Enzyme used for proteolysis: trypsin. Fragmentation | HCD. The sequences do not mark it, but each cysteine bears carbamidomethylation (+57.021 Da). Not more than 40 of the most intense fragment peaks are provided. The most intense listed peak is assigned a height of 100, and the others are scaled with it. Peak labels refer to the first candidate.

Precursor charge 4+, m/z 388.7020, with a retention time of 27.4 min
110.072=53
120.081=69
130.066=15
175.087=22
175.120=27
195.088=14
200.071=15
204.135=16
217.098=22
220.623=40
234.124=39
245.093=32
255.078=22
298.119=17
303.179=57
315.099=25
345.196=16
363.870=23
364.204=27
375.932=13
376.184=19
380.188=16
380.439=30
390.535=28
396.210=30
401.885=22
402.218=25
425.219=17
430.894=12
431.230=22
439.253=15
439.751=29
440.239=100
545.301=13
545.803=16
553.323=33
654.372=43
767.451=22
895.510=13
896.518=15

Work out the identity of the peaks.
175.120  y1 +R
303.179  y2 +Q
440.239  y3 +H
220.623  y3^2+
553.323  y4 +I
654.372  y5 +T
767.451  y6 +L
895.510  y7 +Q
545.301  y9^2+ +GH
363.870  y9^3+
401.885  y10^3+ +N
430.894  y11^3+ +S
439.253  y7-H2O^2+
439.751  y7-NH3^2+
245.093  b2-NH3
234.124  a2
195.088  internal GH
110.072  imm H
120.081  imm F
364.204  y9^3+ isotope
402.218  y10^3+ isotope
545.803  y9^2+ isotope

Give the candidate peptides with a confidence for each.
NFSNGHQLTIHQR - 0.99

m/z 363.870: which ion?
The ion y9^3+ gives the peak at m/z 363.870; it corresponds to the last 9 residues (GHQLTIHQR), charge 3+.